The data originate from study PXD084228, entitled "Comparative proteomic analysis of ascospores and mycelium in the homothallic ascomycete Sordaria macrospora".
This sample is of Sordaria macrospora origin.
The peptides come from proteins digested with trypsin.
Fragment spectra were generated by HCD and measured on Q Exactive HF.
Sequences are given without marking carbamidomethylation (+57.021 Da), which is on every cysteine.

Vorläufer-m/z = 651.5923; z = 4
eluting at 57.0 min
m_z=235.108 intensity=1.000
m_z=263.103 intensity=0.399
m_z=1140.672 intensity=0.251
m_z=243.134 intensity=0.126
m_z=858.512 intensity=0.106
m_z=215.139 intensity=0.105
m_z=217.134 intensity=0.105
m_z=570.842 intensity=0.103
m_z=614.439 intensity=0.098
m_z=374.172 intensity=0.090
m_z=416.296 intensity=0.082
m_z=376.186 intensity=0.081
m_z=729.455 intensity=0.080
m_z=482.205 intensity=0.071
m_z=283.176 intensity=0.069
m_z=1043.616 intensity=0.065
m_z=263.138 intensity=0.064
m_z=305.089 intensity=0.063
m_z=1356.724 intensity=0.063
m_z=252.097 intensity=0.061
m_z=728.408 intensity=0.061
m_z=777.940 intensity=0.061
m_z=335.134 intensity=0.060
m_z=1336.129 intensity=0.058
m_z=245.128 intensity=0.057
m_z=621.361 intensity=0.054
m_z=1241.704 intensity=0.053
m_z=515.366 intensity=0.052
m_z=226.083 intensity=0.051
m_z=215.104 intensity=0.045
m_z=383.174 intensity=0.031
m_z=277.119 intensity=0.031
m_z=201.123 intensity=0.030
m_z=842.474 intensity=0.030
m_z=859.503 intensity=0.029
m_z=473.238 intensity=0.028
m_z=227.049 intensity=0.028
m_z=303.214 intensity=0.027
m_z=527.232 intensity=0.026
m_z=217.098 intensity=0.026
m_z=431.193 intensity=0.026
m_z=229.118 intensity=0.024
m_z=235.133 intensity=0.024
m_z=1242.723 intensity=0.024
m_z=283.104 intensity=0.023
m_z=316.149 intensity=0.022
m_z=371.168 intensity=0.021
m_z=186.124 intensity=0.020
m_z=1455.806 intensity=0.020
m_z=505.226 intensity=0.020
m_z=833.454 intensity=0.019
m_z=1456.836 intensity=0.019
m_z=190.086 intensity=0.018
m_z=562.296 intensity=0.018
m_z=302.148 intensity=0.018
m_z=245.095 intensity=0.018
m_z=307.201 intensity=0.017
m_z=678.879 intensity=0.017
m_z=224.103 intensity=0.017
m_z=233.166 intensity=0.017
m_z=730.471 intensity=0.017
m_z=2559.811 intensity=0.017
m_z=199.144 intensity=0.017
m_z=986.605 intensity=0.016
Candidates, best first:
* DFLENGPFEVVDTPGKEDVVLKR 0.99
PTMs: none
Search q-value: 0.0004
From protein: Mitochondrial acidic protein MAM33 (SMACR_06428, A0A8S8ZDT6)
Protein positions: 89-111
Marked peaks:
186.124: int. GK
199.144: int. VV
201.123: int. EV-CO
215.104: int. VD
215.139: int. LE-CO
217.134: int. PF-CO
229.118: int. EV
235.108: a2
243.134: int. LE
245.095: b2-H2O
245.128: int. PF
263.103: b2
277.119: int. FE
283.176: int. PGK
302.148: int. GPF
303.214: y2
316.149: int. VDT
374.172: int. PFE
376.186: b3
416.296: y3
431.193: int. GPFE
473.238: int. PFEV
505.226: b4
515.366: y4
570.842: y10 2+
614.439: y5
621.361: y11 2+
678.879: y12 2+
728.408: y13 2+
729.455: y6
777.940: y14 2+
833.454: y15-H2O 2+
842.474: y15 2+
858.512: y7
986.605: y8
1043.616: y9
1140.672: y10
1241.704: y11
1356.724: y12
1455.806: y13